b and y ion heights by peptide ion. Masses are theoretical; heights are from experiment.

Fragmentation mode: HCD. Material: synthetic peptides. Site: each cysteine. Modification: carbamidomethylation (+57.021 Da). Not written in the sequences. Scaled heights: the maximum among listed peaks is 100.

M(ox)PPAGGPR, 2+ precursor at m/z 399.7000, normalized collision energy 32
• (175.119 29) "y1"
• (245.095 4) "b2"
• (272.172 4) "y2"
• (277.656 24) "y6^2+"
• (326.182 18) "y7^2+"
• (329.193 4) "y3"
• (386.215 18) "y4"
• (457.252 31) "y5"
• (554.305 100) "y6"
• (651.357 21) "y7"

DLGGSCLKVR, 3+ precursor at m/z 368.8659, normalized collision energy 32
• (175.119 66) "y1"
• (229.118 11) "b2"
• (258.187 3) "y4^2+"
• (274.187 54) "y2"
• (338.202 44) "y5^2+"
• (381.718 47) "y6^2+"
• (402.282 100) "y3"
• (410.229 34) "y7^2+"
• (438.740 82) "y8^2+"
• (515.366 95) "y4"
• (675.397 53) "y5"
• (762.429 18) "y6"
• (819.451 2) "y7"

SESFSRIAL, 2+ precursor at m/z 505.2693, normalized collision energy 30
• (132.102 8) "y1"
• (203.139 6) "y2"
• (217.082 40) "b2"
• (304.114 6) "b3"
• (316.223 1) "y3"
• (347.661 3) "b6^2+"
• (353.716 1) "y6^2+"
• (397.232 1) "y7^2+"
• (404.203 1) "b7^2+"
• (439.722 1) "b8^2+"
• (472.324 4) "y4"
• (559.356 24) "y5"
• (694.315 8) "b6"
• (706.425 22) "y6"
• (793.457 100) "y7"
• (807.400 7) "b7"
• (878.437 7) "b8"
• (922.499 1) "y8"